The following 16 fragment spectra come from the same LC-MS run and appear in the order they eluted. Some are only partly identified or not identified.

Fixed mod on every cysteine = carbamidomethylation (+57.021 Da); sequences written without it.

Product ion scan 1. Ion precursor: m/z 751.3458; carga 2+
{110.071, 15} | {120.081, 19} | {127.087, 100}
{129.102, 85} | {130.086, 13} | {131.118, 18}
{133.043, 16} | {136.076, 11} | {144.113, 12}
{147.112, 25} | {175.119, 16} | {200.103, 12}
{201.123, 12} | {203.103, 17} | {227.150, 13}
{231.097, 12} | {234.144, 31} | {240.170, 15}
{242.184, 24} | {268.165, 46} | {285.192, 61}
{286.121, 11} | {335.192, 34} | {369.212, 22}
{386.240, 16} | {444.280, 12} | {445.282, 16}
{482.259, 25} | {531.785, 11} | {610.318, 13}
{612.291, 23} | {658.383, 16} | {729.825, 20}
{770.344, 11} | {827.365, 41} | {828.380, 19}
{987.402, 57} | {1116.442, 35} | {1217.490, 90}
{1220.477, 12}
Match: [Carbamyl]-LKTECGCQFTSK - 99%
Precursor mass error: +4.6 ppm; Precursor neutral mass: 1500.677 Da
Annotated peaks:
- 147.112: y1
- 234.144: y2
- 335.192: y3
- 482.259: y4
- 610.318: y5
- 770.344: y6
- 827.365: y7
- 987.402: y8
- 1116.442: y9
- 1217.490: y10
- 285.192: b2
- 386.240: b3
- 130.086: y1-17
- 268.165: b2-17
- 369.212: b3-17
- 129.102: a1
- 203.103: TE-28 internal
- 231.097: TE internal
- 120.081: immonium F
- 133.043: immonium C(cam)

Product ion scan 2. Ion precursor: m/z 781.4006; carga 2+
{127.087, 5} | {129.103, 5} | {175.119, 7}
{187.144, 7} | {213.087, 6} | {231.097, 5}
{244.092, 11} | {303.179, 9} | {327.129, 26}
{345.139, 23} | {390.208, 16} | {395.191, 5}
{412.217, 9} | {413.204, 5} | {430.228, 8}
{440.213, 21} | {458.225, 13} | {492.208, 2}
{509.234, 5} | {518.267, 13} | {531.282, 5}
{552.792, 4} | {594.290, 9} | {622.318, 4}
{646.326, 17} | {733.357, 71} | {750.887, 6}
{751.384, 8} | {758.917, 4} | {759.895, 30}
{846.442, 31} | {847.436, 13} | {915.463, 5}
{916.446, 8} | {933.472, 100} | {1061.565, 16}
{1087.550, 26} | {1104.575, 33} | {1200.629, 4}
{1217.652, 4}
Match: GGETIK[Carbamyl]SISQQSGAR - 99%
Precursor mass error: +0.7 ppm; Precursor neutral mass: 1560.787 Da
Annotated peaks:
- 175.119: y1
- 303.179: y3
- 390.208: y4
- 518.267: y5
- 646.326: y6
- 733.357: y7
- 846.442: y8
- 933.472: y9
- 1104.575: y10
- 552.792: y10^2
- 1217.652: y11
- 244.092: b3
- 345.139: b4
- 458.225: b5
- 915.463: y9-18
- 916.446: y9-17
- 1087.550: y10-17
- 1200.629: y11-17
- 327.129: b4-18
- 440.213: b5-18
- 430.228: a5
- 213.087: ET-18 internal
- 231.097: ET internal

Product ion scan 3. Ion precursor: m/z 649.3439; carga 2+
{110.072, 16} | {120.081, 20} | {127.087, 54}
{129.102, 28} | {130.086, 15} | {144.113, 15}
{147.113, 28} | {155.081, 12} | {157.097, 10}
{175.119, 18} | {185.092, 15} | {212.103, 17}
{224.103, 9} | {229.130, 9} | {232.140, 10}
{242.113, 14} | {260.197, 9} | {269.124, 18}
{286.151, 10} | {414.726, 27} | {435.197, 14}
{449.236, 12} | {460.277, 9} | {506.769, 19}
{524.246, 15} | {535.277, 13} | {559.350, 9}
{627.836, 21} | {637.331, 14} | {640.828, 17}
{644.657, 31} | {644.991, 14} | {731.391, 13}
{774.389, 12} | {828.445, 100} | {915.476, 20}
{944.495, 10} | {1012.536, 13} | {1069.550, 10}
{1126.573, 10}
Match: [Carbamyl]-KGGPSPGDVEAIK - 99%
Precursor mass error: +4.5 ppm; Precursor neutral mass: 1296.673 Da
Annotated peaks:
- 147.113: y1
- 260.197: y2
- 460.277: y4
- 559.350: y5
- 731.391: y7
- 828.445: y8
- 414.726: y8^2
- 915.476: y9
- 1012.536: y10
- 506.769: y10^2
- 1069.550: y11
- 535.277: y11^2
- 1126.573: y12
- 229.130: b2
- 286.151: b3
- 129.102: y1-18
- 130.086: y1-17
- 449.236: y9-18^2
- 212.103: b2-17
- 269.124: b3-17
- 144.113: a1
- 640.828: precursor-17^2
- 127.087: GP-28 internal
- 155.081: GP internal
- 157.097: PS-28 internal
- 185.092: PS internal
- 224.103: GPS-18 internal
- 242.113: GPS internal

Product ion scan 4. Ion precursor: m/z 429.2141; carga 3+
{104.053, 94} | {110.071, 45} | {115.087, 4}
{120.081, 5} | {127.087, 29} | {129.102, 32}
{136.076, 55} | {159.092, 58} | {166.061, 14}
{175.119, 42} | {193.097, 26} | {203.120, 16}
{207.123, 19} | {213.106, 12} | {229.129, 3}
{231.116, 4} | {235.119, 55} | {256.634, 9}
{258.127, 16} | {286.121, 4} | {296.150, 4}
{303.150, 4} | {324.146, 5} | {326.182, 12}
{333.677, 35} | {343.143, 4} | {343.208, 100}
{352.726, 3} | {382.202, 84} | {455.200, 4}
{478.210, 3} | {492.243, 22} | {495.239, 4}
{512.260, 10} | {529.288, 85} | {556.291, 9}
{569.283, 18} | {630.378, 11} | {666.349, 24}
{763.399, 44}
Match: [Carbamyl]-MKGYPHWPAR - 99%
Precursor mass error: +1.5 ppm; Precursor neutral mass: 1284.620 Da
Annotated peaks:
- 175.119: y1
- 343.208: y3
- 529.288: y4
- 666.349: y5
- 333.677: y5^2
- 763.399: y6
- 382.202: y6^2
- 492.243: y8^2
- 556.291: y9^2
- 303.150: b2
- 229.129: y2-17
- 326.182: y3-17
- 512.260: y4-17
- 256.634: y4-17^2
- 286.121: b2-17
- 343.143: b3-17
- 207.123: PH-28 internal
- 235.119: PH internal
- 296.150: HW-28 internal
- 324.146: HW internal
- 455.200: GYPH internal
- 104.053: immonium M
- 110.071: immonium H
- 136.076: immonium Y
- 159.092: immonium W

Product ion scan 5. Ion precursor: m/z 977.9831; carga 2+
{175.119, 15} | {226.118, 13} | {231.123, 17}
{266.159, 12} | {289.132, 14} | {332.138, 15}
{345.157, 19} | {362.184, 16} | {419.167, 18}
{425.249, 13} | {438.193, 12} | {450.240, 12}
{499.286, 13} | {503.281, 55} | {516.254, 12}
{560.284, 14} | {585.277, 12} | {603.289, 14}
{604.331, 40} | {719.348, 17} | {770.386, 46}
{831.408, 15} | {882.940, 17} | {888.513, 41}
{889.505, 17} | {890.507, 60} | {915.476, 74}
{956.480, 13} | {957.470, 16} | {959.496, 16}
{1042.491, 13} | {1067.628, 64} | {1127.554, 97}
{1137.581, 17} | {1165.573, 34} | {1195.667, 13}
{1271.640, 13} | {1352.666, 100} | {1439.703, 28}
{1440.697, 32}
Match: [Carbamyl]-IACKSPQPDPVDTPASTK - 70%; else IACK[Carbamyl]SPQPDPVDTPASTK - 20%
The doubt is over which residue is modified.
Precursor neutral mass: 1953.952 Da
Annotated peaks (top candidate):
- 503.281: y5
- 604.331: y6
- 719.348: y7
- 915.476: y9
- 1127.554: y11
- 1352.666: y13
- 1439.703: y14
- 516.254: b4
- 603.289: b5
- 585.277: b5-18
- 226.118: PQ internal
- 289.132: CK internal
- 1440.697: y14 isotope

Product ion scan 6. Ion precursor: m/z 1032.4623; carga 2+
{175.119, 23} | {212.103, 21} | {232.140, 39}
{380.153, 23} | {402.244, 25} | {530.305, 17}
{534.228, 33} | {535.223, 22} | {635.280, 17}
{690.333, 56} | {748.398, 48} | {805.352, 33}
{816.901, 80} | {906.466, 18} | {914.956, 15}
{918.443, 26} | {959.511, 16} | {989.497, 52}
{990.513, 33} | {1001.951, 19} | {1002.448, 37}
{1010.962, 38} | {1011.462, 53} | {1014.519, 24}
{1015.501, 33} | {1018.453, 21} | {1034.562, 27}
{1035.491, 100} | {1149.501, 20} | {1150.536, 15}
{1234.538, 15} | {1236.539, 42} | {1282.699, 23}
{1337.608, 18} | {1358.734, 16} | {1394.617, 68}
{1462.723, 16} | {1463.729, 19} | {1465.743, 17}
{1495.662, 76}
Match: [Carbamyl]-EGPNKTGTSCALDCGAGIGR - 98%
Precursor mass error: -2.9 ppm; Precursor neutral mass: 2062.910 Da
Annotated peaks:
- 175.119: y1
- 232.140: y2
- 402.244: y4
- 530.305: y6
- 690.333: y7
- 805.352: y8
- 918.443: y9
- 989.497: y10
- 1149.501: y11
- 1236.539: y12
- 1337.608: y13
- 1394.617: y14
- 1495.662: y15

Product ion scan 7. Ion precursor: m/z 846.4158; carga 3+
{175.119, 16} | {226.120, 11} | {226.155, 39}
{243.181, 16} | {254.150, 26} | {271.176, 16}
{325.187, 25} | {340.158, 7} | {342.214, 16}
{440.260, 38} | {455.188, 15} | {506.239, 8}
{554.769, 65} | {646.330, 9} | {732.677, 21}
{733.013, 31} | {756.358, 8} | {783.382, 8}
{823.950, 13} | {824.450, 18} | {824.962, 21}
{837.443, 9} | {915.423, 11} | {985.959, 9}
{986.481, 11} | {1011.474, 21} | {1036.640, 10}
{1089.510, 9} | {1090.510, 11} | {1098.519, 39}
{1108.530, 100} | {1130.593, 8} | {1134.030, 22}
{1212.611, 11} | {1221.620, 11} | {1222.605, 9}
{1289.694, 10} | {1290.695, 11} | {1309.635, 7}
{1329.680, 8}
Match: [Carbamyl]-KVAPQNDSFGTQLPPMHQQQSR - 90%
Precursor mass error: +0.6 ppm; Precursor neutral mass: 2536.226 Da
Annotated peaks:
- 175.119: y1
- 646.330: y5
- 783.382: y6
- 1011.474: y8
- 506.239: y8^2
- 1108.530: y9
- 554.769: y9^2
- 1221.620: y10
- 985.959: y17^2
- 1098.519: y19^2
- 732.677: y19^3
- 1134.030: y20^2
- 756.358: y20^3
- 271.176: b2
- 342.214: b3
- 1090.510: y9-18
- 1089.510: y19-18^2
- 254.150: b2-17
- 325.187: b3-17
- 243.181: a2
- 226.120: PQ internal
- 340.158: PQN internal
- 455.188: PQND internal
- 733.013: y19^3 isotope

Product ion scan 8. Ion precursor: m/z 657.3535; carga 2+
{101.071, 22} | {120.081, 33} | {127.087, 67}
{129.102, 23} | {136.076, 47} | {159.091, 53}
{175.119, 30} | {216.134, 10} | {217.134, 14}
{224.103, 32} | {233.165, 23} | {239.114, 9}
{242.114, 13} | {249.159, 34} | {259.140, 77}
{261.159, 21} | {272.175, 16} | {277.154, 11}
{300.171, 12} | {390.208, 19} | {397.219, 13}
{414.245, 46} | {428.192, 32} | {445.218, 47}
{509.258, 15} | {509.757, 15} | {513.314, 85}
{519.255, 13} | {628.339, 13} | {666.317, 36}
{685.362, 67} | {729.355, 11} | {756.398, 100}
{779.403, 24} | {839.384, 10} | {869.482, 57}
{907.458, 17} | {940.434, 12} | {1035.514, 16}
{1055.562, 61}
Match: [Carbamyl]-SKWLAGDVPAAR - 99%
Precursor mass error: +2.8 ppm; Precursor neutral mass: 1312.692 Da
Annotated peaks:
- 175.119: y1
- 414.245: y4
- 513.314: y5
- 628.339: y6
- 685.362: y7
- 756.398: y8
- 869.482: y9
- 1055.562: y10
- 259.140: b2
- 445.218: b3
- 397.219: y4-17
- 242.114: b2-17
- 428.192: b3-17
- 272.175: WL-28 internal
- 300.171: WL internal
- 159.091: immonium W
Probably co-isolated: YLQQIFESQR (2+, m/z 656.34): b2 277.154, y3 390.208, y4 519.255, y5 666.317, y6 779.403, y7 907.458, y8 1035.514

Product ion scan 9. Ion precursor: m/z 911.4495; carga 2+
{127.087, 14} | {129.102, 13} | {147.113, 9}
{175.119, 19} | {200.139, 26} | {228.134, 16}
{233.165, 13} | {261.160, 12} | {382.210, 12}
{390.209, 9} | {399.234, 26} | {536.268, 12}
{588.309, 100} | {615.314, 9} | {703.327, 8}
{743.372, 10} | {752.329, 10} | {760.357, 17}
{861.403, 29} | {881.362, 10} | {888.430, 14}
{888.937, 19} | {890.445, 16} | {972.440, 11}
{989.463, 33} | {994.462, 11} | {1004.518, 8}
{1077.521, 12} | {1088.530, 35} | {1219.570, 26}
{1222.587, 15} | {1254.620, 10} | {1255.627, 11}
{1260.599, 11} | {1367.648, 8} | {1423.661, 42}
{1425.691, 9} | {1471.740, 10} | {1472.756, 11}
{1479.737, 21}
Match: [Carbamyl]-NIKGFMVQTGDPTGTGR - 95%
Precursor mass error: +0.3 ppm; Precursor neutral mass: 1820.884 Da
Annotated peaks:
- 175.119: y1
- 390.209: y4
- 588.309: y6
- 760.357: y8
- 861.403: y9
- 989.463: y10
- 1088.530: y11
- 1219.570: y12
- 1423.661: y14
- 399.234: b3
- 972.440: y10-17
- 382.210: b3-17
- 200.139: VQ-28 internal
- 228.134: VQ internal

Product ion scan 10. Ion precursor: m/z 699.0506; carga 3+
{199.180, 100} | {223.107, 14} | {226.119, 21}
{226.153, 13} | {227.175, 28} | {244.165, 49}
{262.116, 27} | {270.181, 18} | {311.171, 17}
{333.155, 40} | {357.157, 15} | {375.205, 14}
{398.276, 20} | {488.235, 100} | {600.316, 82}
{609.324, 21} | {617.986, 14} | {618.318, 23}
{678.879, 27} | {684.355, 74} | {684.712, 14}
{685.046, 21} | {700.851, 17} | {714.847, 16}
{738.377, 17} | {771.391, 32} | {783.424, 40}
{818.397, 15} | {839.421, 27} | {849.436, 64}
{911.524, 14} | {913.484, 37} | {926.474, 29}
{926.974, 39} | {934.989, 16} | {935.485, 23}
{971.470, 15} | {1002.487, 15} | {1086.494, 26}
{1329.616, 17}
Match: [Carbamyl]-LIKGVIVDKDFSHPQMPK - 99%
Precursor mass error: +0.2 ppm; Precursor neutral mass: 2094.130 Da
Annotated peaks:
- 244.165: y2
- 375.205: y3
- 600.316: y5
- 971.470: y8
- 1086.494: y9
- 1329.616: y11
- 714.847: y12^2
- 771.391: y13^2
- 849.436: y15^2
- 913.484: y16^2
- 609.324: y16^3
- 270.181: b2
- 398.276: b3
- 226.153: y2-18
- 357.157: PQM internal

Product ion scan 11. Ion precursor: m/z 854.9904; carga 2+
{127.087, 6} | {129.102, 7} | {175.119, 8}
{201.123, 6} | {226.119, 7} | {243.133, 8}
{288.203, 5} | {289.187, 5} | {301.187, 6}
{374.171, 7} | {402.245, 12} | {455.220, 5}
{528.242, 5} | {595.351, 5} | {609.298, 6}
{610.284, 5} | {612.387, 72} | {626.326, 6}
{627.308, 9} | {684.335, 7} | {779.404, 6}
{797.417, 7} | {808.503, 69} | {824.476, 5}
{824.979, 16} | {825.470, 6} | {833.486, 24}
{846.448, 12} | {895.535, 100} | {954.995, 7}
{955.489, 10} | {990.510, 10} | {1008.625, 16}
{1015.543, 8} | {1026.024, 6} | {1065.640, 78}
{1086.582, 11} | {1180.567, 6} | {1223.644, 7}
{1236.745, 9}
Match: [Carbamyl]-VTGTNKGISPVPINLR - 95%
Precursor mass error: +1.8 ppm; Precursor neutral mass: 1707.966 Da
Annotated peaks:
- 175.119: y1
- 288.203: y2
- 402.245: y3
- 612.387: y5
- 808.503: y7
- 895.535: y8
- 1008.625: y9
- 1065.640: y10
- 595.351: y5-17
- 226.119: b2-18
- 626.326: b6-18
- 627.308: b6-17
- 684.335: b7-17
- 797.417: b8-17
- 201.123: IS internal
Probably co-isolated: ELMLHAADVEALQAAK (2+, m/z 855.45): b2 243.133, y3 289.187, b3 374.171, y10 1015.543, y11 1086.582, b11 1180.567, y12 1223.644

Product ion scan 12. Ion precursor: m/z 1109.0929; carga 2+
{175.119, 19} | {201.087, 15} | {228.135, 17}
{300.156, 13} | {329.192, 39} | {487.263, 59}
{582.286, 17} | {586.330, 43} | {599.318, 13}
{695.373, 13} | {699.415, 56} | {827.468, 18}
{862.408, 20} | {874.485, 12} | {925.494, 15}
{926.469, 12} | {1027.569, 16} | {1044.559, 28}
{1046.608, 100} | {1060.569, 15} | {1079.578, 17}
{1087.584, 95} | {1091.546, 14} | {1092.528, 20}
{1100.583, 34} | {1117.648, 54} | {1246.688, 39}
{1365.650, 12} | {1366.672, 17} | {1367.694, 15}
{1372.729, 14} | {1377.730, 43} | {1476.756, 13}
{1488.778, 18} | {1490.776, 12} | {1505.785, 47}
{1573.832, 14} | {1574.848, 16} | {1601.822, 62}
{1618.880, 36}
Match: AEVQK[Carbamyl]LQMEAPHIIVGTPGR - 80%; else [Carbamyl]-AEVQKLQMEAPHIIVGTPGR - 20%
The doubt is over which residue is modified.
Precursor neutral mass: 2216.171 Da
Annotated peaks (top candidate):
- 175.119: y1
- 329.192: y3
- 487.263: y5
- 586.330: y6
- 699.415: y7
- 1046.608: y10
- 1117.648: y11
- 1246.688: y12
- 1377.730: y13
- 1505.785: y14
- 1618.880: y15
- 201.087: b2
- 300.156: b3
- 599.318: b5
- 582.286: b5-17
- 695.373: b6-17
- 1100.583: precursor-17^2
- 228.135: VQ internal

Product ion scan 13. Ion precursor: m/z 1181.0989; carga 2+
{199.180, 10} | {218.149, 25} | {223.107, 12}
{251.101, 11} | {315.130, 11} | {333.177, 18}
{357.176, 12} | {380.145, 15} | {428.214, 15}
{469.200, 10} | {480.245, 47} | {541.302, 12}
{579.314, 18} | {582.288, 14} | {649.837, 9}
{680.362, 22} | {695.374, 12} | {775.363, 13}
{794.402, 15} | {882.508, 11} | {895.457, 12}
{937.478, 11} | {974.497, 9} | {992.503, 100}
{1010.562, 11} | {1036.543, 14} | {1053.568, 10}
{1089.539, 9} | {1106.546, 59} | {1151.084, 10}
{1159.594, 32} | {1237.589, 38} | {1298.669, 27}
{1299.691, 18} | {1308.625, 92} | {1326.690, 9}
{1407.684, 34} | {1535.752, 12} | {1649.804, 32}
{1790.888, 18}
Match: [Carbamyl]-LIGDAAKNQVAMNPTNTVFDAK - 70%; else LIGDAAK[Carbamyl]NQVAMNPTNTVFDAK - 30%
The doubt is over which residue is modified.
Precursor neutral mass: 2360.183 Da
Annotated peaks (top candidate):
- 218.149: y2
- 333.177: y3
- 480.245: y4
- 579.314: y5
- 680.362: y6
- 794.402: y7
- 895.457: y8
- 992.503: y9
- 1106.546: y10
- 1237.589: y11
- 1308.625: y12
- 1407.684: y13
- 1535.752: y14
- 1649.804: y15
- 1053.568: b10
- 974.497: y9-18
- 695.374: b7-17
- 937.478: b9-17
- 1036.543: b10-17
- 315.130: GDAA internal
- 357.176: IGDA internal

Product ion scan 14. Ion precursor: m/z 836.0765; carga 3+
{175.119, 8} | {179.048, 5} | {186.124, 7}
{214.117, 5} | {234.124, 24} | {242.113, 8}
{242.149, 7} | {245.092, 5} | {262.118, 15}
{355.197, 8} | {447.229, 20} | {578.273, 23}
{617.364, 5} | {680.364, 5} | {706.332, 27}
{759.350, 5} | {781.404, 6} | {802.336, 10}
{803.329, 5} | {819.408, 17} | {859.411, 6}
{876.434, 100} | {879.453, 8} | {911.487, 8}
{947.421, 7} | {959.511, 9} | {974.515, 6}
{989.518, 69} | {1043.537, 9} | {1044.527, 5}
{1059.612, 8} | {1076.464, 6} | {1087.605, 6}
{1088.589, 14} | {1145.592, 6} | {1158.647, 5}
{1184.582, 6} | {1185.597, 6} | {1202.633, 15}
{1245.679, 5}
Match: NFSDNQLQEGK[Carbamyl]NVIGLQMGTNR - 90%; else [Carbamyl]-NFSDNQLQEGKNVIGLQMGTNR - 10%
The doubt is over which residue is modified.
Precursor mass error: +1.8 ppm; Precursor neutral mass: 2505.208 Da
Annotated peaks (top candidate):
- 175.119: y1
- 447.229: y4
- 578.273: y5
- 706.332: y6
- 819.408: y7
- 876.434: y8
- 989.518: y9
- 1088.589: y10
- 1202.633: y11
- 262.118: b2
- 947.421: b8
- 1076.464: b9
- 759.350: b13^2
- 859.411: y8-17
- 1185.597: y11-17
- 245.092: b2-17
- 802.336: b7-17
- 234.124: a2
- 186.124: NV-28 internal
- 214.117: NV internal
- 242.149: QL internal

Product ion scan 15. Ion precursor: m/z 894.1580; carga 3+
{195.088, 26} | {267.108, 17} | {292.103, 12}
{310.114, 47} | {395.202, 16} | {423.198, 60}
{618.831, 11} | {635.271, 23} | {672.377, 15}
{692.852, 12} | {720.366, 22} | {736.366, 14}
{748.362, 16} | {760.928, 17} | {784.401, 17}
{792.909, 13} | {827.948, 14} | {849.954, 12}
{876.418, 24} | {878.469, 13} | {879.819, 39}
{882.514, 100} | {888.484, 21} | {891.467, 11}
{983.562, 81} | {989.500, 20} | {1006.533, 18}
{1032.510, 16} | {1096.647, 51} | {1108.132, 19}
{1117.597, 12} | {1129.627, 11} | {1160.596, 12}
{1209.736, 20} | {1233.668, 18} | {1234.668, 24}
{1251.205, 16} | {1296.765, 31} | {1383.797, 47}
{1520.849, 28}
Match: HGDLPDIQIK[Carbamyl]HSSLITPLQAVAQR - 99%
Precursor mass error: +2.4 ppm; Precursor neutral mass: 2679.452 Da
Annotated peaks:
- 672.377: y6
- 882.514: y8
- 983.562: y9
- 1096.647: y10
- 1209.736: y11
- 1296.765: y12
- 1383.797: y13
- 1520.849: y14
- 760.928: y14^2
- 1129.627: y20^2
- 195.088: b2
- 310.114: b3
- 423.198: b4
- 635.271: b6
- 748.362: b7
- 876.418: b8
- 989.500: b9
- 1160.596: b10
- 692.852: b12^2
- 736.366: b13^2
- 792.909: b14^2
- 292.103: b3-18
- 784.401: b14-17^2
- 891.467: b16-17^2
- 395.202: a4
- 720.366: a7
- 888.484: precursor-17^3

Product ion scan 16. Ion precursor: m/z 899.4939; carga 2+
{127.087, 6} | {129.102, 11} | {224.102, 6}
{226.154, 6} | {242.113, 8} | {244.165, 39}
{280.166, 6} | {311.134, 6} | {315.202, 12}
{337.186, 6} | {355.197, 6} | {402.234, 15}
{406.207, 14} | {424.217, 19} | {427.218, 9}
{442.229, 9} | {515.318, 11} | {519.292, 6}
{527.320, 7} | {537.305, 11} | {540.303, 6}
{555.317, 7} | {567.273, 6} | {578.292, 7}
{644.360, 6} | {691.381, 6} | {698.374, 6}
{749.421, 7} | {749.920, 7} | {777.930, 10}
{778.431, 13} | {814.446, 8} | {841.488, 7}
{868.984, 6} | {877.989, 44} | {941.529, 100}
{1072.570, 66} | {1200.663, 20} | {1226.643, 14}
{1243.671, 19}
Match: [Carbamyl]-LSGPSLKMPSLEISAPK - 70%; else LSGPSLK[Carbamyl]MPSLEISAPK - 25%
The doubt is over which residue is modified.
Precursor neutral mass: 1796.973 Da
Annotated peaks (top candidate):
- 244.165: y2
- 315.202: y3
- 402.234: y4
- 515.318: y5
- 644.360: y6
- 941.529: y9
- 1072.570: y10
- 1200.663: y11
- 749.421: y14^2
- 777.930: y15^2
- 226.154: y2-18
- 129.102: a1
- 224.102: SGP-18 internal
- 242.113: SGP internal
- 355.197: GPSL internal
- 427.218: PSLE internal
- 540.303: PSLEI internal
- 749.920: y14^2 isotope
- 778.431: y15^2 isotope

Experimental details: Organism(s): Homo sapiens. Experimental condition: strain: LoVo. Protease: trypsin. Fragmentation: HCD.